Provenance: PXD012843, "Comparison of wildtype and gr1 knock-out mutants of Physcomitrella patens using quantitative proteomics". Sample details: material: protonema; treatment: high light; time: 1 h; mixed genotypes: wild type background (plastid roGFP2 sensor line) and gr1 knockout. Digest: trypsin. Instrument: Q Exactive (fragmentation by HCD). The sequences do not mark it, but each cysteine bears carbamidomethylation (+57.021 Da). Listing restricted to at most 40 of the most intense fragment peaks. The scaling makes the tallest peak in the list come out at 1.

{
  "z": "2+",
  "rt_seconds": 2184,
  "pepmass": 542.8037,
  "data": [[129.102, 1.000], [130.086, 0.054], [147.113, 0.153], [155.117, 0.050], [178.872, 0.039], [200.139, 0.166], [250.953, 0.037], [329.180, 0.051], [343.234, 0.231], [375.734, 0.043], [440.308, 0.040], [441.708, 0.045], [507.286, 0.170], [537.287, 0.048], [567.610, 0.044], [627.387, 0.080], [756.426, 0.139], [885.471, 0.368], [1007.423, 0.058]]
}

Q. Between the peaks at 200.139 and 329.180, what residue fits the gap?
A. The distance between the peaks is 129.041, which fits the residue mass of glutamate (E), 129.043.

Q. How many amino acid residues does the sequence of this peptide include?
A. Residues: 10.

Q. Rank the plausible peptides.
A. AKEEGNLPVK - 99%

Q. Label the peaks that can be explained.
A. 147.11 = y1+, 343.23 = y3+, 627.39 = y6+, 756.43 = y7+, 885.47 = y8+, 507.29 = y9++, 200.14 = b2+, 329.18 = b3+, 129.10 = y1-H2O+, 130.09 = y1-NH3+

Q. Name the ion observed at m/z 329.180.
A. m/z 329.180 corresponds to b3+, i.e. the first 3 residues (AKE), charge 1+.

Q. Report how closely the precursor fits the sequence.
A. The error is +0.4 ppm, given a calculated m/z of 542.8035.